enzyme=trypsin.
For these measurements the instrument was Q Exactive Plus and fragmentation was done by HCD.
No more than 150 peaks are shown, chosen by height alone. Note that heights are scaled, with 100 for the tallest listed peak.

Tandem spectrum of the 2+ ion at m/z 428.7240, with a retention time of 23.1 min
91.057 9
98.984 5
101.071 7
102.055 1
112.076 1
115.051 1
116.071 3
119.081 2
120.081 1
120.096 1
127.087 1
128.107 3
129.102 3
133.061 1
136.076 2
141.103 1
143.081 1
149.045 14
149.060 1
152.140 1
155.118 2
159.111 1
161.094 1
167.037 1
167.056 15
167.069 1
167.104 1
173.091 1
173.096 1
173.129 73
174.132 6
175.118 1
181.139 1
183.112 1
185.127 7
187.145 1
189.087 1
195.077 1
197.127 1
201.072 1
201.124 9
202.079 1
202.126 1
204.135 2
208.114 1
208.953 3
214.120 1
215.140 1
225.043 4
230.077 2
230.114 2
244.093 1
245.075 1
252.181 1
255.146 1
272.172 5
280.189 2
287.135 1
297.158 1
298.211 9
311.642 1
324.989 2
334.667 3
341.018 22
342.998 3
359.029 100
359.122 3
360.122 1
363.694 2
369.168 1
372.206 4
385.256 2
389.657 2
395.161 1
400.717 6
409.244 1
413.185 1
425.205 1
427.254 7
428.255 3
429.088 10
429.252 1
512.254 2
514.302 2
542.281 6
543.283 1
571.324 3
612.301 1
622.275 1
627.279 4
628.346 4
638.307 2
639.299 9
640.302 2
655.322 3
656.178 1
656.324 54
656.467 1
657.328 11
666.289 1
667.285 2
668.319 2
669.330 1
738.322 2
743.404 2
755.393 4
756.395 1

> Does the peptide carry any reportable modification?
Yes - a heavy SILAC label on R7.

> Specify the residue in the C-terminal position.
R = arginine.

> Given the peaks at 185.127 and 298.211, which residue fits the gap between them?
That is a gap of 113.084, so it matches leucine or isoleucine (L/I) (residue mass 113.084).

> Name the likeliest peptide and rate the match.
TVNDELR(+10) 0.99

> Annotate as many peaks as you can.
102.055	imm(E)
173.129	a2
174.132	a2 iso1
183.112	b2-H2O
185.127	y1
201.124	b2
202.126	b2 iso1
297.158	b3-H2O
298.211	y2
359.122	NDE internal
360.122	NDE internal iso1
409.244	y3-H2O
542.281	y4
543.283	y4 iso1
639.299	y5-NH3
640.302	y5-NH3 iso1
656.324	y5
657.328	y5 iso1
755.393	y6
756.395	y6 iso1

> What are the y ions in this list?
y1, y2, y4, y5 and y6.